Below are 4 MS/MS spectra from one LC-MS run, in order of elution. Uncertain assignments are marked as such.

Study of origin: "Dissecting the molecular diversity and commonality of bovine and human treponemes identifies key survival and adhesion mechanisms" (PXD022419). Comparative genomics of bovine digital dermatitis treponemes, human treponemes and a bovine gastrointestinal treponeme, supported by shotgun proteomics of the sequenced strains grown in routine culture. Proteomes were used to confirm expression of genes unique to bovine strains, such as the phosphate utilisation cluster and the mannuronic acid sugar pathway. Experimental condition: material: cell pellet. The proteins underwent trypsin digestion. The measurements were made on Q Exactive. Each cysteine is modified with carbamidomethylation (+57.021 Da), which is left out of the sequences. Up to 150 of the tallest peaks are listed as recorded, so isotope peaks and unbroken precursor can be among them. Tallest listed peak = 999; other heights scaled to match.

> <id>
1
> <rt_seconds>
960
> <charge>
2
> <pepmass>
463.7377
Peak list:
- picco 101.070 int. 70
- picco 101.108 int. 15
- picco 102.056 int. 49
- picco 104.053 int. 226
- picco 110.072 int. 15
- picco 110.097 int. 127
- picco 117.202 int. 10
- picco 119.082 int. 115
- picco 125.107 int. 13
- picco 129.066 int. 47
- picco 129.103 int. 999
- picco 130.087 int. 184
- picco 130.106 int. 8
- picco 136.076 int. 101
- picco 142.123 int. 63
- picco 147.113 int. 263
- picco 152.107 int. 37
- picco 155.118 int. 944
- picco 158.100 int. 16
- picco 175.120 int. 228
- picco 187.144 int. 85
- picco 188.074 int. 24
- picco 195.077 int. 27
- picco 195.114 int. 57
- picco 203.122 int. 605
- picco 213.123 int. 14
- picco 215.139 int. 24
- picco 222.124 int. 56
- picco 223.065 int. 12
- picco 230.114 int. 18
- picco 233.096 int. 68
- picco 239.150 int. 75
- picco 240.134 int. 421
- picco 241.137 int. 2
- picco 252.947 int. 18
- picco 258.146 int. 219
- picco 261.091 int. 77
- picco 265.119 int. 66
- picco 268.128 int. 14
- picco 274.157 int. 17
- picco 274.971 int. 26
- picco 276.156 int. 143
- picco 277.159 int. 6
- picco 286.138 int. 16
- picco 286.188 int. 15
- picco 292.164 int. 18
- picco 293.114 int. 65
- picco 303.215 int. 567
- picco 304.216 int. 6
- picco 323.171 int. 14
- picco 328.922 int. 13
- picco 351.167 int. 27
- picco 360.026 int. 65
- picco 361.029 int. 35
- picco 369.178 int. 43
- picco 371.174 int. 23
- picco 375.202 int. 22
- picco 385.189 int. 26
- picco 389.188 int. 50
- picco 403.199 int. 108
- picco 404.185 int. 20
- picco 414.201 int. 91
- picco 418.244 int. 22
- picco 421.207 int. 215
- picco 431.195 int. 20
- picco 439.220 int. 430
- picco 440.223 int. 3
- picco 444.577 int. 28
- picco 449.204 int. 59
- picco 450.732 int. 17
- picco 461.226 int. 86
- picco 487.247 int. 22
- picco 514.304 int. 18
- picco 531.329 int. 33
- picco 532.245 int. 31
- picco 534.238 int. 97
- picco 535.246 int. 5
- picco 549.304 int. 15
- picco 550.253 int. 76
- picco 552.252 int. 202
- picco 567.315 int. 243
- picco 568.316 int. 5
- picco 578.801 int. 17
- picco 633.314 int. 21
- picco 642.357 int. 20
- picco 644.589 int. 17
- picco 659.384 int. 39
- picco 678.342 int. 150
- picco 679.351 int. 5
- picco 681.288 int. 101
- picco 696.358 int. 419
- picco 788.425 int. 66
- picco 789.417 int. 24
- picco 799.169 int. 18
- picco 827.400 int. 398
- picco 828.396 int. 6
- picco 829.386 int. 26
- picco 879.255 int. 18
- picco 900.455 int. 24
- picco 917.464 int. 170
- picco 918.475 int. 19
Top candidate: VMEKYEK [0.98]
Molecular formula: C41H67N9O13S
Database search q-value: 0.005
Peak identities:
101.108 → immonium K
102.056 → immonium E
104.053 → immonium M
129.103 → y1-H2O
130.087 → y1-NH3
130.106 → y1-H2O M+1
136.076 → immonium Y
147.113 → y1
203.122 → a2
258.146 → y2-H2O
276.156 → y2
277.159 → y2 M+1
371.174 → int MEK-H2O
389.188 → int MEK
414.201 → y6²⁺
421.207 → y3-H2O
439.220 → y3
440.223 → y3 M+1
549.304 → y4-H2O
550.253 → int EKYE
552.252 → int MEKY
567.315 → y4
568.316 → y4 M+1
633.314 → b5-H2O
678.342 → y5-H2O
679.351 → y5-H2O M+1
696.358 → y5
827.400 → y6
Likely interfering peptide: LTQKEEQLDKR (3+, m/z 463.26): y1 175.120, b2 215.139, y2 303.215, y3 418.244, y4 531.329, y5 659.384, y6 788.425

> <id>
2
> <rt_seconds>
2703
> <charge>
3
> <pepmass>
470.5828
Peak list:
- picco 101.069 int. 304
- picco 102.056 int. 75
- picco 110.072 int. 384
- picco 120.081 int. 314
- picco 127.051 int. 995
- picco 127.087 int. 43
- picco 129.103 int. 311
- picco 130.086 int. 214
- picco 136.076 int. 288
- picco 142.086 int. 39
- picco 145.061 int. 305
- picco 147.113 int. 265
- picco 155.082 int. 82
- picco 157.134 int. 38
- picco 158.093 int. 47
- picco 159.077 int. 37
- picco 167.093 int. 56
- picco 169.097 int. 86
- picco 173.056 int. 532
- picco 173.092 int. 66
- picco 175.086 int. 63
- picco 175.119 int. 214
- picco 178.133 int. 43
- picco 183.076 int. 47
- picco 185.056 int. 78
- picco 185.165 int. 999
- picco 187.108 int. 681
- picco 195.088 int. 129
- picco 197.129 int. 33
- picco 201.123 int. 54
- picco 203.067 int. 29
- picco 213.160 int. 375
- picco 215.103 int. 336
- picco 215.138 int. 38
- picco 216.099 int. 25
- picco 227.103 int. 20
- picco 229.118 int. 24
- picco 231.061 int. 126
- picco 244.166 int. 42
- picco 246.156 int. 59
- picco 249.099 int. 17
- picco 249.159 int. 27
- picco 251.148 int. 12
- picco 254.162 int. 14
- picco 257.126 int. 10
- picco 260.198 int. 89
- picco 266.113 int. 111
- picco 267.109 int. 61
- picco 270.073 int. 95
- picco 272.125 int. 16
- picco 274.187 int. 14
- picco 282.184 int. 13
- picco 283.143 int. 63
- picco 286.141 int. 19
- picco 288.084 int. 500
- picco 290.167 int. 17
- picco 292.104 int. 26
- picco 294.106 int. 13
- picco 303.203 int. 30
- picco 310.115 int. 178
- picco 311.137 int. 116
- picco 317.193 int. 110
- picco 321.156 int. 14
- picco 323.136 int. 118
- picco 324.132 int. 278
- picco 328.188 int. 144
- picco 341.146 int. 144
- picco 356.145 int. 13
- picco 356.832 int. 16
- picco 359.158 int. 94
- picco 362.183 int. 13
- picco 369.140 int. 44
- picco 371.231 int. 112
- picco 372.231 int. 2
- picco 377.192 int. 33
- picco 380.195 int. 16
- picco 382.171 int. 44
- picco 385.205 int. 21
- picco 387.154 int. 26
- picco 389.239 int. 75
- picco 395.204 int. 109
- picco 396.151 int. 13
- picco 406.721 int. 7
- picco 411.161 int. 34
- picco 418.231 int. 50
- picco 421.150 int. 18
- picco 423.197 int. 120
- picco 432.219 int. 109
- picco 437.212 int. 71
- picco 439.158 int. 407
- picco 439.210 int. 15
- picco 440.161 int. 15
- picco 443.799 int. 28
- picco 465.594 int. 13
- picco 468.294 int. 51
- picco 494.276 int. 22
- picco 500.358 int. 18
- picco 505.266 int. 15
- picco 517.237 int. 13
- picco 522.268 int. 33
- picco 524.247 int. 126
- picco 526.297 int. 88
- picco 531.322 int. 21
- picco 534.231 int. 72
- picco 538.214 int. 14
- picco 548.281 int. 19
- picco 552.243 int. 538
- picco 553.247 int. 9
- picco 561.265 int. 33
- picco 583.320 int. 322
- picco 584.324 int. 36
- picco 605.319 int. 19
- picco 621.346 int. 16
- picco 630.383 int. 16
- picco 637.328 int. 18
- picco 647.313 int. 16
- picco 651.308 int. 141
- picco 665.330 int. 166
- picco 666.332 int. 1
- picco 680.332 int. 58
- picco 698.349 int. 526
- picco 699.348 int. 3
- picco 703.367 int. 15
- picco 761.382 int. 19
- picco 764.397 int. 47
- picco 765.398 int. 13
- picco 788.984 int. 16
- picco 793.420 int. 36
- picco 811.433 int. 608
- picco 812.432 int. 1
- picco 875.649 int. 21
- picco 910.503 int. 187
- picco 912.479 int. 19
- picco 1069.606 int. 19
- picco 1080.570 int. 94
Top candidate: TAGESGSIGLYNIK [0.35]
Peak identities:
102.056 → immonium E
129.103 → y1-H2O
130.086 → y1-NH3
136.076 → immonium Y
147.113 → y1
155.082 → b2-H2O
173.092 → b2
260.198 → y2
341.146 → b4-H2O
359.158 → b4
526.297 → y10²⁺

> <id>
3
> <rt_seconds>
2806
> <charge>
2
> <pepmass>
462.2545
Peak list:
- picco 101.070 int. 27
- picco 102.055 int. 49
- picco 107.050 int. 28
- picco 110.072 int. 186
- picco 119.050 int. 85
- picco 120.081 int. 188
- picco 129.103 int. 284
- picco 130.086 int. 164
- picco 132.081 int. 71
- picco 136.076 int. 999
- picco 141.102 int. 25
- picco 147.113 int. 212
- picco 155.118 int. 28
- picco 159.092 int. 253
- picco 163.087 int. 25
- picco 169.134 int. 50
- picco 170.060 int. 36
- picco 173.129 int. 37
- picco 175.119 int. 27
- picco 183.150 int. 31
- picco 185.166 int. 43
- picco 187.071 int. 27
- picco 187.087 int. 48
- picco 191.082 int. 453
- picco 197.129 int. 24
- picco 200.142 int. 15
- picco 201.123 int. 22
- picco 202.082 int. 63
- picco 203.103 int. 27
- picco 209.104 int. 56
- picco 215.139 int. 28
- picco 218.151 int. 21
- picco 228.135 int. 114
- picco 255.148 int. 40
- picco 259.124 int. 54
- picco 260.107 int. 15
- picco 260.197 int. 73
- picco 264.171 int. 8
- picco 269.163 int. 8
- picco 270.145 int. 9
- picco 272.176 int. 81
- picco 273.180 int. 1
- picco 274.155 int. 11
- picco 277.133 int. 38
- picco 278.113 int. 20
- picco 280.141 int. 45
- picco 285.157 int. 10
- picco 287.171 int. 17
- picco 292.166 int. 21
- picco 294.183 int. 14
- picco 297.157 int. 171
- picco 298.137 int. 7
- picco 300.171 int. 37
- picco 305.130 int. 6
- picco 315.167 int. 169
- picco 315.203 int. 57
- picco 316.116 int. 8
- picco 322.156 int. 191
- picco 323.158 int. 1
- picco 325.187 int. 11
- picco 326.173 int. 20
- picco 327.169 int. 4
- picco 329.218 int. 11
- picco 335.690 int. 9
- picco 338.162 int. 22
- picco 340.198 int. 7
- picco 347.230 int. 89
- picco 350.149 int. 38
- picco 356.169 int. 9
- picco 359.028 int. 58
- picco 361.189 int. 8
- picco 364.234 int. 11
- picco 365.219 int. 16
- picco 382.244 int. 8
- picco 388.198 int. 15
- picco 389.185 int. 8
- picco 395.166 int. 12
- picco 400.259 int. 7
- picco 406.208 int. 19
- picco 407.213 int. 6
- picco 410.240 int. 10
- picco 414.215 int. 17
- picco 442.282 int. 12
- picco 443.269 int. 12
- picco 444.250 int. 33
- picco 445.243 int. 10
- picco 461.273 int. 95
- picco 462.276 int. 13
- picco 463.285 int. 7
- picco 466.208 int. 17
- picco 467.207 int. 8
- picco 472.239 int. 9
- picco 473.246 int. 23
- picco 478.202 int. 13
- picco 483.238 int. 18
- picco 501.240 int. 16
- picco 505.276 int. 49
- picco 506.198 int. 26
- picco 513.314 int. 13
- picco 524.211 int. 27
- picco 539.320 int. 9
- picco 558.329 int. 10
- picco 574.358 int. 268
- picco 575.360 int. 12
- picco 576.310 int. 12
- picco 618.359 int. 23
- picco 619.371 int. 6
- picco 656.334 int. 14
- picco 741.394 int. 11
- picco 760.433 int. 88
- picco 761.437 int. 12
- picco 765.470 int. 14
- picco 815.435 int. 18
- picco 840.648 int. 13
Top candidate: YWLNSIK [0.65]
Peak identities:
129.103 → y1-H2O
130.086 → y1-NH3
136.076 → immonium Y
147.113 → y1
159.092 → immonium W
173.129 → int SI-CO
201.123 → int SI
202.082 → int NS
228.135 → int LN
260.197 → y2
272.176 → int WL-CO
273.180 → int WL-CO M+1
297.157 → int LNS-H2O
300.171 → int WL
315.167 → int LNS
322.156 → a2
323.158 → a2 M+1
329.218 → y3-H2O
347.230 → y3
350.149 → b2
414.215 → int WLN
443.269 → y4-H2O
444.250 → y4-NH3
574.358 → y5
575.360 → y5 M+1
760.433 → y6
761.437 → y6 M+1

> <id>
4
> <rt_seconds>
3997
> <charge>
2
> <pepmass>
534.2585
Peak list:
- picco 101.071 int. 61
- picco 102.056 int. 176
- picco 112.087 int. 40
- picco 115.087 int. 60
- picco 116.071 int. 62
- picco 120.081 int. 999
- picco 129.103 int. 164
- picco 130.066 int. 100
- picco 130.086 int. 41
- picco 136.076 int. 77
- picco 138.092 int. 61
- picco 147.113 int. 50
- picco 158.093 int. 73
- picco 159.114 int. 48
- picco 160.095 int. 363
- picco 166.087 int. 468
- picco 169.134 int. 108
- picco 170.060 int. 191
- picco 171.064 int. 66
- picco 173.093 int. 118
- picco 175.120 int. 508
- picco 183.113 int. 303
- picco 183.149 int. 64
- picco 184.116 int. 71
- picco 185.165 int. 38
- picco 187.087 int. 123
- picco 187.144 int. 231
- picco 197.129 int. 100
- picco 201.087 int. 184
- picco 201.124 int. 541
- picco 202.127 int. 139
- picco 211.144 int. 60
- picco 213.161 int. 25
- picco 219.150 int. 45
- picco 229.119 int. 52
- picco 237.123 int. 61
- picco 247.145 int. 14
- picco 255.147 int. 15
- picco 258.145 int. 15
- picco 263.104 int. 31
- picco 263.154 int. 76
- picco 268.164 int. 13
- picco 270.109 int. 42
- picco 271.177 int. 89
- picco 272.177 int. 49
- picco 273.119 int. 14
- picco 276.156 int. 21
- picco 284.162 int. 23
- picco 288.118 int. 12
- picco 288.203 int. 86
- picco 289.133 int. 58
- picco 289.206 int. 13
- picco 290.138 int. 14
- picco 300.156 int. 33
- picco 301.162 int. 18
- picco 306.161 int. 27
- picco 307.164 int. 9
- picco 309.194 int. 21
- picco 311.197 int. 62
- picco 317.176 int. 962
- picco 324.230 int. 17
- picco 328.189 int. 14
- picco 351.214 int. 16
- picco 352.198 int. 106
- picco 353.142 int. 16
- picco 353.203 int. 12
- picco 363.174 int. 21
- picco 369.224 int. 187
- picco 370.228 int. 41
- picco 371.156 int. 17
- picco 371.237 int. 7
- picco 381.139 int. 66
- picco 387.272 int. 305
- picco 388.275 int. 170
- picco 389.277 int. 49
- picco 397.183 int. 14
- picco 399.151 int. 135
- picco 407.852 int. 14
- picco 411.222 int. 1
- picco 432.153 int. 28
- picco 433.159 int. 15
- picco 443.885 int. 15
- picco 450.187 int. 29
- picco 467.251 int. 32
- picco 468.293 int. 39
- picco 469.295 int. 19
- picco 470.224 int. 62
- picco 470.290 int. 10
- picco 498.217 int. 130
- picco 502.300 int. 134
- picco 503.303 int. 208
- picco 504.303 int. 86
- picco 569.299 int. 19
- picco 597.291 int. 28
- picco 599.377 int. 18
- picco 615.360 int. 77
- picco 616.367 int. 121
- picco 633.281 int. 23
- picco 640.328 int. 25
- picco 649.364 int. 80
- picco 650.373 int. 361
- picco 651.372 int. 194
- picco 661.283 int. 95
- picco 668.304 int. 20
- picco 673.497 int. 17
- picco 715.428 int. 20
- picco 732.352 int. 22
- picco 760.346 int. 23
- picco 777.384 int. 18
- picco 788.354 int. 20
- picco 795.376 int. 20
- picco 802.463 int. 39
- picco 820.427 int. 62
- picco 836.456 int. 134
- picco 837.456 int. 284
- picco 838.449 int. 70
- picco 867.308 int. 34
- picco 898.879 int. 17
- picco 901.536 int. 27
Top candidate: none found